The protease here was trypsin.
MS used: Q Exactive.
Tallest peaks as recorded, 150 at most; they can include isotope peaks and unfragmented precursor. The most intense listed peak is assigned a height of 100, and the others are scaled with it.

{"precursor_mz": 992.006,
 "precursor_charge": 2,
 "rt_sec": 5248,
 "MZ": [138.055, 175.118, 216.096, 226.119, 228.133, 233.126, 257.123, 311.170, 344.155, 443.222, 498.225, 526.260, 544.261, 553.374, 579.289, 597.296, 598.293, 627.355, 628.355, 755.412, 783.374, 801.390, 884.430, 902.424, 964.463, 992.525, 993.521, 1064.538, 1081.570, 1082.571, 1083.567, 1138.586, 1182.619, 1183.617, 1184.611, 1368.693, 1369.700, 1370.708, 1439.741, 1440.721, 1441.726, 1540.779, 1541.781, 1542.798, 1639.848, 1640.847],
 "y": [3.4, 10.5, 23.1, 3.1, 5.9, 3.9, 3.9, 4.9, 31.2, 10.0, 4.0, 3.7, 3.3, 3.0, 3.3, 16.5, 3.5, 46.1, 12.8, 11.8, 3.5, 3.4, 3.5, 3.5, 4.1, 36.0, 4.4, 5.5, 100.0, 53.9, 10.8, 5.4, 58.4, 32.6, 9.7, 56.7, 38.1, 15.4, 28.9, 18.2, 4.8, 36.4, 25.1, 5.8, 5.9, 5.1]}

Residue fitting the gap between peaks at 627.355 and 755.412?
The match is glutamine (Q): gap 128.057, residue mass 128.059.

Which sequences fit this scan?
SQQVTAWTPTQQPGGQLR
Certainty: 99%

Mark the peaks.
175.118 is y1, 216.096 is b2, 226.119 is QP internal, 228.133 is QV internal, 257.123 is QQ internal, 344.155 is b3, 443.222 is b4, 526.260 is b5-H2O, 597.296 is b6-H2O, 627.355 is y6, 628.355 is y6 iso1, 755.412 is y7, 783.374 is b7-H2O, 801.390 is b7, 884.430 is b8-H2O, 902.424 is b8, 1064.538 is y10-NH3, 1081.570 is y10, 1082.571 is y10 iso1, 1083.567 is y10 iso2, 1182.619 is y11, 1183.617 is y11 iso1, 1184.611 is y11 iso2, 1368.693 is y12, 1369.700 is y12 iso1, 1370.708 is y12 iso2, 1439.741 is y13, 1540.779 is y14, 1541.781 is y14 iso1, 1639.848 is y15, 1640.847 is y15 iso1